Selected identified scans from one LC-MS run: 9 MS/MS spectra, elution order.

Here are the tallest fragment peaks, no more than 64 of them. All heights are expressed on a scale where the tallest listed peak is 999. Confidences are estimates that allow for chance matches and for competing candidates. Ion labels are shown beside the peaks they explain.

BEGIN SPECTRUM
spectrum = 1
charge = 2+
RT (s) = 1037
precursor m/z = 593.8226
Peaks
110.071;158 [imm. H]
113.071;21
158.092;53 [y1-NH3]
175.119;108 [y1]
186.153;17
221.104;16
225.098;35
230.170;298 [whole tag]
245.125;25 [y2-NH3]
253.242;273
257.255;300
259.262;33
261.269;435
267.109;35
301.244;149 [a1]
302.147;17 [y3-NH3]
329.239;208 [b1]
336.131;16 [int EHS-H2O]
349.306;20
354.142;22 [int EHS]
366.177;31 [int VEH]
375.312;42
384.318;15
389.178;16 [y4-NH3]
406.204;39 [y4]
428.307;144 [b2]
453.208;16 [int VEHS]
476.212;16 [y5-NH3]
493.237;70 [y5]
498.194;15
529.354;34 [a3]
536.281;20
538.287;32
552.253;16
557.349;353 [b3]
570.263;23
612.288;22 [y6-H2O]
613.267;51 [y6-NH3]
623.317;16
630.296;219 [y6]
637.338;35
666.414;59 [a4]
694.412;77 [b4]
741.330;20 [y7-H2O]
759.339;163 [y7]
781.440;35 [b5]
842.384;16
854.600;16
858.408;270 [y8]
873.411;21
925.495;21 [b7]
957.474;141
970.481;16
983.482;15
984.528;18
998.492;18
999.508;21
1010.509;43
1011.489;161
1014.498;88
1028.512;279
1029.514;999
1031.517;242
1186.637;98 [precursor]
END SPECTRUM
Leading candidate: (tmt)-VVEHSSGSR, probability 99%
Calculated mass: 1185.6305 Da | Bonds covered: 7 of 8

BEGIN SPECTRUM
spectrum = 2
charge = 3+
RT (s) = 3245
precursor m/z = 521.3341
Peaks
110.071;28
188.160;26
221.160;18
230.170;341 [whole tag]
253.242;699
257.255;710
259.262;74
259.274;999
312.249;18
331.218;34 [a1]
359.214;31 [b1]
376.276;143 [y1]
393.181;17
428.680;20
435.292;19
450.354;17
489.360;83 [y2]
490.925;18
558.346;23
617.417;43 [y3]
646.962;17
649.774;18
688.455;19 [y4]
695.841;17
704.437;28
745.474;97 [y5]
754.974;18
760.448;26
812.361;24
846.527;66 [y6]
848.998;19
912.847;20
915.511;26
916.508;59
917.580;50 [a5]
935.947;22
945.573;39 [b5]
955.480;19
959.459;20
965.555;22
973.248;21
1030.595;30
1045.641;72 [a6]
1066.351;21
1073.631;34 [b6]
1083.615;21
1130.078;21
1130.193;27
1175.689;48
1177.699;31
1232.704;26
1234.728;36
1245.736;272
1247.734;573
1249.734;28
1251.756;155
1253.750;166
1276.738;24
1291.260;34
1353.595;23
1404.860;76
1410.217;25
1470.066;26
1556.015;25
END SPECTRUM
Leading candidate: (tmt)-EK(tmt)TGAQIK(tmt), probability 90%
Calculated mass: 1560.9808 Da | Bonds covered: 7 of 7 | From protein: Heterogeneous nuclear ribonucleoprotein K (MGAL_10B008791, A0A8B6C7U1)

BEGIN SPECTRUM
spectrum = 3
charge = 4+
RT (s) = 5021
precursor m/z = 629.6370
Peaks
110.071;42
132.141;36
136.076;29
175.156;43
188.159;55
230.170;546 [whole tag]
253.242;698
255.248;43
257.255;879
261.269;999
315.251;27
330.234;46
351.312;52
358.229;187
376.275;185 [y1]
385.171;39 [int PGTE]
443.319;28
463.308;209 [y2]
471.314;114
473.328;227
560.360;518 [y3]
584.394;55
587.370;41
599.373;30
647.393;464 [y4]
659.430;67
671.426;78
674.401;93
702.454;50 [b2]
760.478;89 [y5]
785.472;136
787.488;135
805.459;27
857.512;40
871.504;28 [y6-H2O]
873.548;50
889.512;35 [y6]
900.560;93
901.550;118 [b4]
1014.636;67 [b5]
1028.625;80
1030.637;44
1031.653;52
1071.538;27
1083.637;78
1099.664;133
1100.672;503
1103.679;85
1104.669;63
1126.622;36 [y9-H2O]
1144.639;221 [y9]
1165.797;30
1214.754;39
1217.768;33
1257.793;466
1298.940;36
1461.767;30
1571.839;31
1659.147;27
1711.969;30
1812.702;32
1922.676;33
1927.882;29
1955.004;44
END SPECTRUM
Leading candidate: (tmt)-K(tmt)DAQIK(tmt)PGTEISPSK(tmt), probability 99%
Calculated mass: 2514.5193 Da | Bonds covered: 10 of 14 | From protein: Protein scribble (MGAL_10B085492, A0A8B6F0T3)

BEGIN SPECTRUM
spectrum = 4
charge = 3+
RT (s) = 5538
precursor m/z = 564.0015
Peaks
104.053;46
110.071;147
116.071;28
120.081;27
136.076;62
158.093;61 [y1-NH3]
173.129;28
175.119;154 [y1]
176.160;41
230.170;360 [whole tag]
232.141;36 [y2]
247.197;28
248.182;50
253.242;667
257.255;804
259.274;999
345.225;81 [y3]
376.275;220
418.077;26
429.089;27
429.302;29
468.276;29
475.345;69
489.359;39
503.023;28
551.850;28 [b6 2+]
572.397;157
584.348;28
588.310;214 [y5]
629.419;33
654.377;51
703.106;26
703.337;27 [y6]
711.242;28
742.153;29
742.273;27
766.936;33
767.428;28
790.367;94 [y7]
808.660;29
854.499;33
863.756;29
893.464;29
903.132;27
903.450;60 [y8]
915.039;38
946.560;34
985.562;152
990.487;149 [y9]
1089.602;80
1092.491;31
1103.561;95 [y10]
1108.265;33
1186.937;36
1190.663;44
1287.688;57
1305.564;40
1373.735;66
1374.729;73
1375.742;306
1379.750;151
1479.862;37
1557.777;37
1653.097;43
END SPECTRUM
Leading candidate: (tmt)-K(tmt)LSLSDNEIGR, probability 99%
Calculated mass: 1688.9827 Da | Bonds covered: 9 of 10 | From protein: Protein scribble (MGAL_10B017884, A0A8B6BT87)

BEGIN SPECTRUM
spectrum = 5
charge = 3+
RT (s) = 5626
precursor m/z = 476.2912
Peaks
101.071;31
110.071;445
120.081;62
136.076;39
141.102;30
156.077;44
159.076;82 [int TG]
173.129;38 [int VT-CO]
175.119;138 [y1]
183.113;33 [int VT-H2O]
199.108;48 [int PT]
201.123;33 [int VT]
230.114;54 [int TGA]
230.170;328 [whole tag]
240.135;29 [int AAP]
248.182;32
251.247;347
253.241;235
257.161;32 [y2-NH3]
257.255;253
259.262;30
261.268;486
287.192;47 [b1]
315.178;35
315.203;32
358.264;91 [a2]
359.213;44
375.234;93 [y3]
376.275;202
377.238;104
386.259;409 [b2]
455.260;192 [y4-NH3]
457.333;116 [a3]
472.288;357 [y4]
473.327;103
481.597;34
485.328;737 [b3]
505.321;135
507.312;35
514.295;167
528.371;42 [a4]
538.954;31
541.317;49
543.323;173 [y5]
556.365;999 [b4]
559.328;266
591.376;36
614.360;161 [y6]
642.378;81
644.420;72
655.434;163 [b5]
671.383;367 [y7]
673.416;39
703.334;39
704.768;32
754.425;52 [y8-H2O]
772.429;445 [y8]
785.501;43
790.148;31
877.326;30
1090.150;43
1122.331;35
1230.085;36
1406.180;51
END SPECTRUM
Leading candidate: (tmt)-GVVAVTGAAPTVR, probability 99%
Calculated mass: 1425.8507 Da | Bonds covered: 11 of 12 | From protein: Hemicentin (MGAL_10B039176, A0A8B6HCL2)

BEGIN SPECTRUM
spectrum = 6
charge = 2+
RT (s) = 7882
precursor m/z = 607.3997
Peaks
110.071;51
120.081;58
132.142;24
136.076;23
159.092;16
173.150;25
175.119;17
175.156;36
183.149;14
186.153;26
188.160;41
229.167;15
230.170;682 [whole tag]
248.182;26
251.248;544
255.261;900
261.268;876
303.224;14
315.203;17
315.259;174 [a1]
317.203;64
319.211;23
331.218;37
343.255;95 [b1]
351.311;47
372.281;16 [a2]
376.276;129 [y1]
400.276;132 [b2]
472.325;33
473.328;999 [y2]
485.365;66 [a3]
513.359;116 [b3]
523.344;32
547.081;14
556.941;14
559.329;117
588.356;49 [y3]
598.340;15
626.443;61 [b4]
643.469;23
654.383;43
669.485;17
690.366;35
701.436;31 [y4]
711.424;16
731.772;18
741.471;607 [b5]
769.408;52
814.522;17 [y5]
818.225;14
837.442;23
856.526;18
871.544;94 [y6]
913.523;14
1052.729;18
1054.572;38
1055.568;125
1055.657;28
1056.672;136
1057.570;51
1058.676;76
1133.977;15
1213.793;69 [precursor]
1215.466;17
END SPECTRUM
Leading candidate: (tmt)-IGLLDPK(tmt), probability 98%
Calculated mass: 1212.7848 Da | Bonds covered: 6 of 6 | From protein: Splicing factor 3A subunit 1 (MGAL_10B032753, A0A8B6DE93)

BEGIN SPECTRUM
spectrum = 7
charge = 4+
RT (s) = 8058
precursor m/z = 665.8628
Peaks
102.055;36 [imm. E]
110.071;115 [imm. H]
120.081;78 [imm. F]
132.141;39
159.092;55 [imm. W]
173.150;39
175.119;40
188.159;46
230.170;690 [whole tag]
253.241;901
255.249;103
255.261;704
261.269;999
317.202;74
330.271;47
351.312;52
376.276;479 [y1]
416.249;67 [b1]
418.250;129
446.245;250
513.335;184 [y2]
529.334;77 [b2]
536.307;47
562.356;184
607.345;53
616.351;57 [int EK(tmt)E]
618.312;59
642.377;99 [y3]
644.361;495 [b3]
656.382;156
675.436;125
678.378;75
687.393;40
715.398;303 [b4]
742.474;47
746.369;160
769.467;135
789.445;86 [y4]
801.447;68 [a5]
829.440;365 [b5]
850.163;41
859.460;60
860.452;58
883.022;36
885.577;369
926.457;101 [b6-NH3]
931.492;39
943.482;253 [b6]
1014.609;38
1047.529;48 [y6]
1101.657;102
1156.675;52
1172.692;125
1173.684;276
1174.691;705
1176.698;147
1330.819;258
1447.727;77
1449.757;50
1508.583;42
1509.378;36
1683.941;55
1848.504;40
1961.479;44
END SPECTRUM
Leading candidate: (tmt)-WLDANNLAEK(tmt)EEFEHK(tmt), probability 99%
Calculated mass: 2659.4215 Da | Bonds covered: 11 of 15

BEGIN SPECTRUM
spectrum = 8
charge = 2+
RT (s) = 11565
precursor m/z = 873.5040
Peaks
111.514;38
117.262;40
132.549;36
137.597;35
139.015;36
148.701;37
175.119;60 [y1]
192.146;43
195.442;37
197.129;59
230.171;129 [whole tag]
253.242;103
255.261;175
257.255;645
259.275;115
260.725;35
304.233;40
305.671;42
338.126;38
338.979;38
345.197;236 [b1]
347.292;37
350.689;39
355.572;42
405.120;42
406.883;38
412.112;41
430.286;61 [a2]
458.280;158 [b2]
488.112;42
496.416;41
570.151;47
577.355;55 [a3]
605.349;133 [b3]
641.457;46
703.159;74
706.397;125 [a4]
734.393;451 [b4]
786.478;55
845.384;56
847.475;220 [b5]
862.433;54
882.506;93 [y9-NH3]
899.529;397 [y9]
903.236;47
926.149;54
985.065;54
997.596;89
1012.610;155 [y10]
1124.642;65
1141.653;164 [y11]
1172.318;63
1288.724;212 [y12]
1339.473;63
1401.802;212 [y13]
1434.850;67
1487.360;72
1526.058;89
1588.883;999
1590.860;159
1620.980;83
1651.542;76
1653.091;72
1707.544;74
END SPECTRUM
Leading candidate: (tmt)-DLFEIPVTGLGVTR, probability 90%
Calculated mass: 1744.9926 Da | Bonds covered: 6 of 13 | From protein: Uncharacterized protein (MGAL_10B044265, A0A8B6BHE2)

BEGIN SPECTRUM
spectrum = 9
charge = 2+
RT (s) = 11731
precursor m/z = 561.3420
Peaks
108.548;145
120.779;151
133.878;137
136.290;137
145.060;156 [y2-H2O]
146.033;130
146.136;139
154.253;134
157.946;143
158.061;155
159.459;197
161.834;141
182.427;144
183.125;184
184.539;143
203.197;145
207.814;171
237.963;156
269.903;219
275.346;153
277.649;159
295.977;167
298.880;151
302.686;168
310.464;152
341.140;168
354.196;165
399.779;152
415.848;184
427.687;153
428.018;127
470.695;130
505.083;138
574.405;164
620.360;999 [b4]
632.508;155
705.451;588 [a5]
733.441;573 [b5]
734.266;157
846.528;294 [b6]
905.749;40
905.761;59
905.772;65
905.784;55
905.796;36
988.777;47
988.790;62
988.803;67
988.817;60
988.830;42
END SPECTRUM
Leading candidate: (tmt)-YGIGLIIGS, probability 90%
Calculated mass: 1120.6695 Da | Bonds covered: 3 of 8 | From protein: Mitochondrial import receptor subunit TOM40 (MGAL_10B074369, A0A8B6EVJ7)

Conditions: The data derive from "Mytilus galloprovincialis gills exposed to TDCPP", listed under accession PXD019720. The sample was obtained from Mytilus galloprovincialis. Sample conditions: run type: fraction series; material: gills; mixed conditions: control, solvent control (acetone) and TDCPP 10 µg/L at 7 and 28 days; extract: high pH reversed-phase peptide fraction; fraction: fraction 6. Proteins were subjected to digestion with trypsin. MS used: LTQ Orbitrap Elite.